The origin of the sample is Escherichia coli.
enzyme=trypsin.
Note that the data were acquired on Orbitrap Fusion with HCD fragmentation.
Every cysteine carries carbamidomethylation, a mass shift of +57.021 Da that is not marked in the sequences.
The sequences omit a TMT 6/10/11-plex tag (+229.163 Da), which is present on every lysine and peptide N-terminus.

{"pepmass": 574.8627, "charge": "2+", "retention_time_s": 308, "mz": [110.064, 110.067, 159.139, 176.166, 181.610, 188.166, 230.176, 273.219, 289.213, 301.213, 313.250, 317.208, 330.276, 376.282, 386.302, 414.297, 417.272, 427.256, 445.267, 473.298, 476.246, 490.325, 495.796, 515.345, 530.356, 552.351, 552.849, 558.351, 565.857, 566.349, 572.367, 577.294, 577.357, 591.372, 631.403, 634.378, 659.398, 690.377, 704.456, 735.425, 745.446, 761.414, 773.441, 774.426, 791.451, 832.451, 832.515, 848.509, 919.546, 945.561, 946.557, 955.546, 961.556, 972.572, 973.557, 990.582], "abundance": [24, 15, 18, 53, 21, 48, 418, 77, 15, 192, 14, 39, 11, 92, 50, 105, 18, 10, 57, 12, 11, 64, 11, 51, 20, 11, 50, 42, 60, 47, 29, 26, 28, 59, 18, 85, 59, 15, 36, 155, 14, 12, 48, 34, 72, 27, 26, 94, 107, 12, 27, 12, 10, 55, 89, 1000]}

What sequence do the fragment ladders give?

Precursor: m/z 574.8627; charge: 2+; neutral mass: 1147.711 Da.

Starting from water plus a proton (19.018), the y series reads from the C-terminus:
y1 376.282: +357.264 = K(+229.16)
y2 490.325: +114.043 = N
y3 577.357: +87.032 = S
y4 634.378: +57.021 = G
y5 735.425: +101.047 = T
y6 848.509: +113.084 = L/I
Delta (MH+ - last y): 300.21 = A with the terminal +229.16

Stepping through the b ions from the N-terminus, beginning from a proton (1.007):
b1 301.213: +300.206 = A with the terminal +229.16
b2 414.297: +113.084 = L/I
b3 515.345: +101.048 = T
b4 572.367: +57.022 = G
b5 659.398: +87.031 = S
b6 773.441: +114.043 = N
Interval from the last b ion to the full peptide (MH+ less H2O): 357.27 = K(+229.16)

The peptide matched here is AITGSNK; its mass is calculated as 1147.697 Da. The steps do not tell L from I, so the letters chosen there are not shown by the ladders.

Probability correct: 99%
Peak identities: a1 = 273.219, b1 = 301.213, y1 = 376.282, a2 = 386.302, b2 = 414.297, y2-NH3 = 473.298, y2 = 490.325, b3 = 515.345, precursor-H2O^2 = 565.857, precursor-NH3^2 = 566.349, b4 = 572.367, y3 = 577.357, a5 = 631.403, y4 = 634.378, b5 = 659.398, y5 = 735.425, a6 = 745.446, b6 = 773.441, y6 = 848.509